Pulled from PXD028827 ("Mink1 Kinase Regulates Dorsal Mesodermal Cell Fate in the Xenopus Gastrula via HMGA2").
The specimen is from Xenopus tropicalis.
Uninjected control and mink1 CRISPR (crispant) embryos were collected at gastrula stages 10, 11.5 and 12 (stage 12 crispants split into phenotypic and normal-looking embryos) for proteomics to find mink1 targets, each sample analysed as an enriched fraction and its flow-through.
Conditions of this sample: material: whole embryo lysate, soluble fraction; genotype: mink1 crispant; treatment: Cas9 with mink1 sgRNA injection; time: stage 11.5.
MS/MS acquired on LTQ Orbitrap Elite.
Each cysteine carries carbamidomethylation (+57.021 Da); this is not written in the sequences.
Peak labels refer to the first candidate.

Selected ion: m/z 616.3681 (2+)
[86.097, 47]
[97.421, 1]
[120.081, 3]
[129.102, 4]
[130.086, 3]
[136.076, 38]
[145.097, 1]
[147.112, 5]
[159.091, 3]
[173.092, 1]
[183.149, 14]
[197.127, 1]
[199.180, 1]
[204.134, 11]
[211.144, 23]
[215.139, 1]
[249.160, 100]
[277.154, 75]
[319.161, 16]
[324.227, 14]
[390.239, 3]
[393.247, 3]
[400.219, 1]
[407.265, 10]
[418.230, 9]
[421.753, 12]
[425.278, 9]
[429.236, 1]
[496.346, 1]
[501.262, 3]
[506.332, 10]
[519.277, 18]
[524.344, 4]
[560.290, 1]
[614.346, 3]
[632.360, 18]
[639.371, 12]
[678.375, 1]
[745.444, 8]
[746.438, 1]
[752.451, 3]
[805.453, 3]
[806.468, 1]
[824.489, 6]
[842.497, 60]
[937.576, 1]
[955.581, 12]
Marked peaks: 147.112 = y1; 204.134 = y2; 319.161 = y3; 418.230 = y4; 519.277 = y5; 632.360 = y6; 745.444 = y7; 842.497 = y8; 421.753 = y8++; 955.581 = y9; 277.154 = b2; 390.239 = b3; 129.102 = y1-H2O; 130.086 = y1-NH3; 400.219 = y4-H2O; 501.262 = y5-H2O; 614.346 = y6-H2O; 824.489 = y8-H2O; 937.576 = y9-H2O; 249.160 = a2; 183.149 = int(IP-CO); 197.127 = int(IT-H2O); 211.144 = int(IP); 215.139 = int(IT); 324.227 = int(IIP); 425.278 = int(PLIT); 429.236 = int(ITVN[+0.9840]); 524.344 = int(PLITV); 639.371 = int(PLITVN[+0.9840]); 86.097 = imm L/I; 136.076 = imm Y; 746.438 = y7 iso1
Top candidate: YIIPLITVN[+0.9840]GK 0.99
Mods: deamidation on N9
Calculated mass: 1230.7224 Da
Precursor mass error: -0.6 ppm
Protein match: Aldo-keto reductase family 1 member A1 (akr1a1, Q28FD1)
Protein positions: 300-310
Order taken from the database: Y1-I2